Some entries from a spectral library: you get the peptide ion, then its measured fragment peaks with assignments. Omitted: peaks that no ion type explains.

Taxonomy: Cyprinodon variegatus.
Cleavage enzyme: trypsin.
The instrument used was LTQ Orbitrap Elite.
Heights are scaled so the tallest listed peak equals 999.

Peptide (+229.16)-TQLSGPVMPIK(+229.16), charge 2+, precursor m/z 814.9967
(230.170, 999) (whole tag)
(586.412, 995) (y3)
(459.277, 707) (b2)
(912.537, 588) (b7)
(376.276, 504) (y1)
(659.391, 431) (b4)
(716.416, 423) (b5)
(717.455, 358) (y4)
(331.218, 349) (b1)
(572.361, 278) (b3)
(303.223, 247) (a1)
(1043.565, 245) (b8)
(884.535, 223) (a7)
(544.365, 170) (a3)
(631.396, 114) (a4)
(341.181, 95) (int. SGPV)
(431.280, 88) (a2)
(970.589, 83) (y7)
(441.266, 75) (b2-H2O)
(489.359, 66) (y2)
(254.149, 50) (int. GPV)
Certainty: confident, 99%

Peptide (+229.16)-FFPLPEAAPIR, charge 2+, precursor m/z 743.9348
(230.170, 999) (whole tag)
(377.239, 541) (b1)
(963.562, 509) (y9)
(524.307, 475) (b2)
(349.244, 397) (a1)
(734.445, 345) (b4)
(368.229, 269) (y3-NH3)
(298.139, 265) (int. PEA)
(527.330, 237) (y5)
(175.119, 230) (y1)
(369.176, 177) (int. PEAA)
(1110.622, 173) (y10)
(706.451, 144) (a4)
(753.425, 143) (y7)
(385.255, 127) (y3)
(496.311, 107) (a2)
(579.314, 91) (int. PLPEAA)
(271.176, 75) (y2-NH3)
(866.504, 72) (y8)
(439.264, 69) (y4-NH3)
(120.081, 64) (imm. F)
(358.212, 61) (int. FPL)
(456.291, 55) (y4)
(437.239, 52) (int. PLPE)
(621.360, 52) (b3)
Certainty: confident, 99%

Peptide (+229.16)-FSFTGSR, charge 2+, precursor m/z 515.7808
(230.170, 999) (whole tag)
(175.119, 524) (y1)
(1030.549, 503) (prec)
(120.081, 279) (imm. F)
(464.270, 248) (b2)
(158.092, 226) (y1-NH3)
(654.320, 179) (y6)
(611.340, 169) (b3)
(245.124, 146) (y2-NH3)
(712.385, 108) (b4)
(583.344, 104) (a3)
(403.196, 102) (y4-NH3)
(567.288, 94) (y5)
(377.239, 91) (b1)
(349.244, 90) (a1)
(112.087, 71) (imm. R-NH3)
(769.411, 71) (b5)
(319.172, 62) (y3)
(302.146, 61) (y3-NH3)
(436.276, 59) (a2)
(420.220, 58) (y4)
(684.391, 57) (a4)
Certainty: confident, 99%

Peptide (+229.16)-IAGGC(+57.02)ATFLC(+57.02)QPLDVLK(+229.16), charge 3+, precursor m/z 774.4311
(230.170, 999) (whole tag)
(376.275, 791) (y1)
(860.447, 728) (b7)
(913.591, 716) (y6)
(120.081, 603) (imm. F)
(343.254, 515) (b1)
(688.363, 505) (b5)
(326.171, 392) (int. PLD)
(489.360, 334) (y2)
(133.043, 332) (imm. C(cam))
(842.439, 263) (b7-H2O)
(703.452, 255) (y4)
(759.399, 254) (b6)
(315.259, 230) (a1)
(528.333, 221) (b4)
(588.425, 208) (y3)
(289.096, 205) (int. GC(+57.02)A)
(414.293, 152) (b2)
(731.402, 143) (a6)
(832.454, 137) (a7)
Certainty: confident, 99%